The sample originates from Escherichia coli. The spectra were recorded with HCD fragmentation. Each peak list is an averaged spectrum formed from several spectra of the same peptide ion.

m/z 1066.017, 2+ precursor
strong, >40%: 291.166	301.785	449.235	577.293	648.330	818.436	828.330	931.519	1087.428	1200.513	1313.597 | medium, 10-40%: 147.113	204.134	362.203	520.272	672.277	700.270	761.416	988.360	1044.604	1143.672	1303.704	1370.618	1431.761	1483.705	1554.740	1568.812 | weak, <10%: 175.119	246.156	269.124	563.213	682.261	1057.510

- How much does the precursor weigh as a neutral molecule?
  (m/z − 1.00728) × 2 = 2130.019 Da.

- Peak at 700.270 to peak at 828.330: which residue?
  For a gap of 128.060, the match is glutamine (Q), with residue mass 128.059.

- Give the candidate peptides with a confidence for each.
  * MTDQSHQC[Carbamidomethyl]VIIGIAGASASGK (0.99)

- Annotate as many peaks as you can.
    147.11 y1
  204.13 y2
  291.17 y3
  362.20 y4
  449.24 y5
  520.27 y6
  563.21 b5
  577.29 y7
  648.33 y8
  672.28 a6
  682.26 b6-H2O
  700.27 b6
  761.42 y9
  818.44 y10
  828.33 b7
  931.52 y11
  988.36 b8
  1044.60 y12
  1057.51 precursor-NH3++
  1087.43 b9
  1143.67 y13
  1200.51 b10
  1303.70 y14
  1313.60 b11
  1370.62 b12
  1431.76 y15
  1483.71 b13
  1554.74 b14
  1568.81 y16

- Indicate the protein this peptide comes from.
  Uridine kinase (udk, P0A8F4), residues 1 to 21.